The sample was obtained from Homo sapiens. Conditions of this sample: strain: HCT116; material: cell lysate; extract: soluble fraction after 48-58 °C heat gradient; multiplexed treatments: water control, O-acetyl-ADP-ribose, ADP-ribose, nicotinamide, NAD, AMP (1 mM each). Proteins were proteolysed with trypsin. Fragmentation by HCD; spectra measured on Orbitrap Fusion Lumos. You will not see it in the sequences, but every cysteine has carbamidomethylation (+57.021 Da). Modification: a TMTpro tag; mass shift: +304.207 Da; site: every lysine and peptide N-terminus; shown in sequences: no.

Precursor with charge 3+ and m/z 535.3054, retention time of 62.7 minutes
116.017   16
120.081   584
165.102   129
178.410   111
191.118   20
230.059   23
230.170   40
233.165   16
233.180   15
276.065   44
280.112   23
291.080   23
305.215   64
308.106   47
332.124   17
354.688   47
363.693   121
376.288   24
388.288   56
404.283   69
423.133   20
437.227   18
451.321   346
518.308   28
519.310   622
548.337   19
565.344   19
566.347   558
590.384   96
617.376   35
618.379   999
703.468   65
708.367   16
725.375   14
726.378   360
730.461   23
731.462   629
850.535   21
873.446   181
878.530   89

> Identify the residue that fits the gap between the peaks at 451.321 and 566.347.
A residue mass of 115.027, that of aspartate (D), matches the observed gap of 115.026.

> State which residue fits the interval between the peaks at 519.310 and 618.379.
Subtraction gives 99.069, which matches the residue mass of valine (V) (99.068).

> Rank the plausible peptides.
VDVIFCDK, near certain, 99%

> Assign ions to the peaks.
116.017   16 none
120.081   584 imm F
165.102   129 none
178.410   111 none
191.118   20 none
230.059   23 none
230.170   40 none
233.165   16 none
233.180   15 none
276.065   44 int. CD
280.112   23 int. FC-CO
291.080   23 none
305.215   64 whole tag
308.106   47 int. FC
332.124   17 none
354.688   47 y3-H2O++
363.693   121 y3++
376.288   24 a1
388.288   56 none
404.283   69 b1
423.133   20 int. FCD
437.227   18 y4++
451.321   346 y1
518.308   28 none
519.310   622 b2
548.337   19 y2-H2O
565.344   19 none
566.347   558 y2
590.384   96 a3
617.376   35 none
618.379   999 b3
703.468   65 a4
708.367   16 y3-H2O
725.375   14 none
726.378   360 y3
730.461   23 none
731.462   629 b4
850.535   21 a5
873.446   181 y4
878.530   89 b5

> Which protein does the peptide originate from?
Ubiquitin carboxyl-terminal hydrolase 7 (USP7, Q93009), residues 794 to 801.

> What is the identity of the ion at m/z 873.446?
The peak at m/z 873.446 is assigned to y4, which represents the last 4 residues (FCDK), charge 1+.

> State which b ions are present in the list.
b1, b2, b3, b4 and b5.